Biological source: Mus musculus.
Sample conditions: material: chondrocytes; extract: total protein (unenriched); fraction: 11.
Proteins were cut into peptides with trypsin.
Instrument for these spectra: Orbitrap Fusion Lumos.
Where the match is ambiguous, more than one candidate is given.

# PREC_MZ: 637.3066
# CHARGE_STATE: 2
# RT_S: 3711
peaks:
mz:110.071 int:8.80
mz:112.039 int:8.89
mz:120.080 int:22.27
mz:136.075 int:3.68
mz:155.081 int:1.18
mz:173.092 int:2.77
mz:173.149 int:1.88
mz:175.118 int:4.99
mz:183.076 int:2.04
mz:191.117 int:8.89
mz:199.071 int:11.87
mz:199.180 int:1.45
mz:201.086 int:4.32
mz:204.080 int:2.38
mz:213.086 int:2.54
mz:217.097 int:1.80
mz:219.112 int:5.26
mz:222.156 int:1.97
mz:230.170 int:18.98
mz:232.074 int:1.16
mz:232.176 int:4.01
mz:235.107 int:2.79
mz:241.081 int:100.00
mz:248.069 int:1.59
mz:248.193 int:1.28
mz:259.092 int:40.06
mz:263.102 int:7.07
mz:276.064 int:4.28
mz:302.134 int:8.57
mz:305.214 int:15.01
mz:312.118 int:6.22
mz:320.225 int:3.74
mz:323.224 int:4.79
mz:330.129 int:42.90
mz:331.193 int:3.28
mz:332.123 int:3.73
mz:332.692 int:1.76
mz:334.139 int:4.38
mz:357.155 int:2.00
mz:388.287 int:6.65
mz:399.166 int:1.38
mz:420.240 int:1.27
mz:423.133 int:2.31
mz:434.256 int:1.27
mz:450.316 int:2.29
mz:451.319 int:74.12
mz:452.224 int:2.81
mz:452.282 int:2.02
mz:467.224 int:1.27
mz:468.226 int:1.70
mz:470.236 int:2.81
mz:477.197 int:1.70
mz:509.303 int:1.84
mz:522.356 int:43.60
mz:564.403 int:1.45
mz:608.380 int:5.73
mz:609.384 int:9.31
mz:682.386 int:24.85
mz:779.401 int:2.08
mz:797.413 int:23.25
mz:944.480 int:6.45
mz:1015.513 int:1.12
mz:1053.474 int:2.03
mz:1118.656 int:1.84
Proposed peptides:
* (ac)-SEAFDC(cam)AK(tmtpro) - confident
Mods: acetylation on the N-terminus, carbamidomethylation on C6 and a TMTpro tag on K8
Precursor error: +0.4 ppm
Intensity explained: 77%
Bonds covered: 6 of 7
Organism: Mus musculus
Measured neutral mass: 1272.599 Da
Assignments: 451.319: y1; 522.356: y2; 682.386: y3; 797.413: y4; 944.480: y5; 1015.513: y6; 259.092: b2; 330.129: b3; 477.197: b4; 779.401: y4-H2O; 241.081: b2-H2O; 312.118: b3-H2O; 302.134: a3; 173.092: EA-CO internal; 183.076: EA-H2O internal; 191.117: AF-CO internal; 201.086: EA internal; 204.080: C(cam)A-CO internal; 219.112: AF internal; 232.074: C(cam)A internal; 235.107: FD-CO internal; 248.069: DC(cam)-CO internal; 263.102: FD internal; 276.064: DC(cam) internal; 334.139: AFD internal; 423.133: FDC(cam) internal; 120.080: imm(F); 305.214: intact tag